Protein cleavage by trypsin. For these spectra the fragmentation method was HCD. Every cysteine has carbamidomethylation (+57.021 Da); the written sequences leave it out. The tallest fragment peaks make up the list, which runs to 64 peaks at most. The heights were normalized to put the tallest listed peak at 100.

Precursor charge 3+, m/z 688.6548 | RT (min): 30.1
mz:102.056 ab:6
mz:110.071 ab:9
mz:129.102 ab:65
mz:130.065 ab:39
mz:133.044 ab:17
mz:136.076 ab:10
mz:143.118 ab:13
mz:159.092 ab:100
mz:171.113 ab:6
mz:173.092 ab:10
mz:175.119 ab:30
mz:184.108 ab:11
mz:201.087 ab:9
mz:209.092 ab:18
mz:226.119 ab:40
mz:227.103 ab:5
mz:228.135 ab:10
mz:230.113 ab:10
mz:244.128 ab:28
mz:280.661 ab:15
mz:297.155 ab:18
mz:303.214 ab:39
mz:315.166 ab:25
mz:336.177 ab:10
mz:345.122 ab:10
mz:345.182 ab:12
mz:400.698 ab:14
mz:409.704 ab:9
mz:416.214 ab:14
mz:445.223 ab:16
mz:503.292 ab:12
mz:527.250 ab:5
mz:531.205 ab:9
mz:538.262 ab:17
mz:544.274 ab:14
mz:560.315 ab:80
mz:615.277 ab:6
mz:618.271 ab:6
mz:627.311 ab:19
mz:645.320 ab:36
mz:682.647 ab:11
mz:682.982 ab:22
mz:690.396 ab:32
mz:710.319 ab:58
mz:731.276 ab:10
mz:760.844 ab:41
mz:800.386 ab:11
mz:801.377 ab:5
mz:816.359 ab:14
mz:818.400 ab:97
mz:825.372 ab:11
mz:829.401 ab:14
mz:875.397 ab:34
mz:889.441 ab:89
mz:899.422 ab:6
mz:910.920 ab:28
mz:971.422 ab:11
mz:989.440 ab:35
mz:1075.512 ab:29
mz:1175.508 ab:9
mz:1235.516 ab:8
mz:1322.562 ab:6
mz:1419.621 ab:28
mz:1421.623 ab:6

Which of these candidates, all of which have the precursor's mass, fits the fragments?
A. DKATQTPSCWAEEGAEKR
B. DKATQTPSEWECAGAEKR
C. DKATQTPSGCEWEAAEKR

It's A: DKATQTPSCWAEEGAEKR.

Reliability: almost certain
Fragment assignments: immonium E at 102.06; immonium C(cam) at 133.04; immonium W at 159.09; AT internal at 173.09; y1 at 175.12; AE internal at 201.09; b2-H2O at 226.12; b2-NH3 at 227.10; TQ internal at 230.11; b2 at 244.13; y5^2+ at 280.66; b3-H2O at 297.16; y2 at 303.21; b3 at 315.17; y6-H2O^2+ at 336.18; PSC internal at 345.12; y6^2+ at 345.18; y7-H2O^2+ at 400.70; y7^2+ at 409.70; b4 at 416.21; y8^2+ at 445.22; y4 at 503.29; b5-NH3 at 527.25; PSCW internal at 531.21; y9^2+ at 538.26; b5 at 544.27; y5 at 560.32; y10^2+ at 618.27; b6-H2O at 627.31; b6 at 645.32; parent-H2O^3+ at 682.65; parent-NH3^3+ at 682.98; y12^2+ at 710.32; y13^2+ at 760.84; y7-H2O at 800.39; y7-NH3 at 801.38; y14-NH3^2+ at 816.36; y7 at 818.40; b8 at 829.40; y15^2+ at 875.40; y8 at 889.44; y16^2+ at 910.92; b9-H2O at 971.42; b9 at 989.44; y9 at 1075.51; b10 at 1175.51; y12 at 1419.62